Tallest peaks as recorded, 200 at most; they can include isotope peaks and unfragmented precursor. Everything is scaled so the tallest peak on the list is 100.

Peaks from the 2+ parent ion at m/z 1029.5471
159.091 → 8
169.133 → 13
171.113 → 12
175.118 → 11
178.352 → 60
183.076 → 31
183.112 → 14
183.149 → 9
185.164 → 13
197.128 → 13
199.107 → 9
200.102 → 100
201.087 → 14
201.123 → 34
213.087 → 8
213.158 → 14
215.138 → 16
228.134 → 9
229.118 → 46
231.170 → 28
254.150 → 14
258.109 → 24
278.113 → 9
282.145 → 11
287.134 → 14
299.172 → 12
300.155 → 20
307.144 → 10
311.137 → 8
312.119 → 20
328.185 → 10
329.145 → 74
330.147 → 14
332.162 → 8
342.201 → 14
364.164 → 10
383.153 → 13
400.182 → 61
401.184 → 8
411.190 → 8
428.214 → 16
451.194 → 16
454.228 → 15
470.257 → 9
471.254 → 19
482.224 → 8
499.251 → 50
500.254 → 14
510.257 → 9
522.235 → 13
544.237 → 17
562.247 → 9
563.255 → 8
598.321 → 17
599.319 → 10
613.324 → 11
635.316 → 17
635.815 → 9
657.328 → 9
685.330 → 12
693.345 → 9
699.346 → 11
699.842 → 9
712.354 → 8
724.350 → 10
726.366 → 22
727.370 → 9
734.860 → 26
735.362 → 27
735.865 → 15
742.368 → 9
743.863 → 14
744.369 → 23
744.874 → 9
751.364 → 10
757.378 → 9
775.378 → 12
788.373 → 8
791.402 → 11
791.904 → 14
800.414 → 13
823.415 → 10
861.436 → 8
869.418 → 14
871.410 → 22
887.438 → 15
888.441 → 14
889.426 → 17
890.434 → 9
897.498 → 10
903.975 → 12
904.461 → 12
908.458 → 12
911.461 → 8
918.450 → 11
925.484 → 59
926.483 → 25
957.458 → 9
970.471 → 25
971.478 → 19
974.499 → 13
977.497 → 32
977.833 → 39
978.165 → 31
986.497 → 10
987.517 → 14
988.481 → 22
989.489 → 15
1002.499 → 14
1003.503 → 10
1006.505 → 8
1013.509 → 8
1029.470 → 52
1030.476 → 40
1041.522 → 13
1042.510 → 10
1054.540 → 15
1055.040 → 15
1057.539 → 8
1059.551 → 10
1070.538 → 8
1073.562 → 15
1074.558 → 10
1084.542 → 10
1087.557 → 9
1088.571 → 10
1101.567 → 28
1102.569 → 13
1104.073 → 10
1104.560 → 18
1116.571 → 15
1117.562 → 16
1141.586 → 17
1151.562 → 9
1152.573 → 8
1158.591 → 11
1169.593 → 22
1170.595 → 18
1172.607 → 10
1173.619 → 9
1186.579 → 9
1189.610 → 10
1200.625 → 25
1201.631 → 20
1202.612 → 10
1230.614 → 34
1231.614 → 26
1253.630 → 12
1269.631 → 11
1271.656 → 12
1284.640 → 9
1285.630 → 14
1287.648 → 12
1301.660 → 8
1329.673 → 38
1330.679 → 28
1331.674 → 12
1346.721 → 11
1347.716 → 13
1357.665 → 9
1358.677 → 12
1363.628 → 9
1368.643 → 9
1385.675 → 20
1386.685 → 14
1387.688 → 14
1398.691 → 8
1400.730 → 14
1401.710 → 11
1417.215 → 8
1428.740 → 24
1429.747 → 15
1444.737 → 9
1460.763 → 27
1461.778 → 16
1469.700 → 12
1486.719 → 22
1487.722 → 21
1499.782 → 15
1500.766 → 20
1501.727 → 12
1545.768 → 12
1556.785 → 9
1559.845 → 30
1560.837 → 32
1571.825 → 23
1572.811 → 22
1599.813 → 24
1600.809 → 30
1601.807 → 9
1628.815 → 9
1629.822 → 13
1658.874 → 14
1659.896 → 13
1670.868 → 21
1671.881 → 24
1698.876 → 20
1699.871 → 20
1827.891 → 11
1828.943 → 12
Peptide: AQEAVVNGRPFSETLVEVL
Conf.: 99%
Alternative assignments: none in contention
PTMs: none; Molecular formula: C91H148N24O30; Precursor error: +0.2 ppm; Matched intensity: 37%; Bond coverage: 13 of 18; Observed mass: 2057.080 Da; Cleavage: one end was not made by the enzyme; Residues whose order the peaks leave open: A1-Q2, G8-R9, P10-F11, S12-E13, V18-L19
Annotated peaks: 183.076 [b2-NH3], 200.102 [b2], 213.158 [y2-H2O], 231.170 [y2], 282.145 [internal EAV-H2O], 300.155 [internal EAV], 311.137 [b3-H2O], 312.119 [b3-NH3], 328.185 [internal VEV], 329.145 [b3], 330.147 [b3 isotope], 332.162 [internal PFS], 342.201 [y3-H2O], 383.153 [b4-NH3], 400.182 [b4], 401.184 [b4 isotope], 428.214 [internal QEAV], 471.254 [a5], 482.224 [b5-NH3], 499.251 [b5], 500.254 [b5 isotope], 562.247 [internal PFSET], 598.321 [b6], 599.319 [b6 isotope], 693.345 [b13^2], 712.354 [b7], 734.860 [b14-H2O^2], 735.362 [b14-NH3^2], 735.865 [b14-NH3^2 isotope], 743.863 [b14^2], 744.369 [b14^2 isotope], 744.874 [b14^2 2nd isotope], 751.364 [b8-H2O], 791.402 [b15-H2O^2], 791.904 [b15-NH3^2], 800.414 [b15^2], 908.458 [b9-NH3], 925.484 [b9], 926.483 [b9 isotope], 1169.593 [b11], 1170.595 [b11 isotope], 1346.721 [y12], 1347.716 [y12 isotope], 1368.643 [b13-NH3], 1385.675 [b13], 1386.685 [b13 isotope], 1387.688 [b13 2nd isotope], 1460.763 [y13], 1461.778 [y13 isotope], 1469.700 [b14-NH3], 1486.719 [b14], 1487.722 [b14 isotope], 1559.845 [y14], 1560.837 [y14 isotope], 1599.813 [b15], 1600.809 [b15 isotope], 1601.807 [b15 2nd isotope], 1698.876 [b16], 1699.871 [b16 isotope], 1827.891 [b17]

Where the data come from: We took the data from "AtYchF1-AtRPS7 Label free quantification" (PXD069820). The biological material was derived from Arabidopsis thaliana. Sample conditions: material: whole seedlings; time: 11 days old. The protein sample was treated with trypsin for digestion. Instrument and fragmentation method: Orbitrap Fusion Lumos, HCD.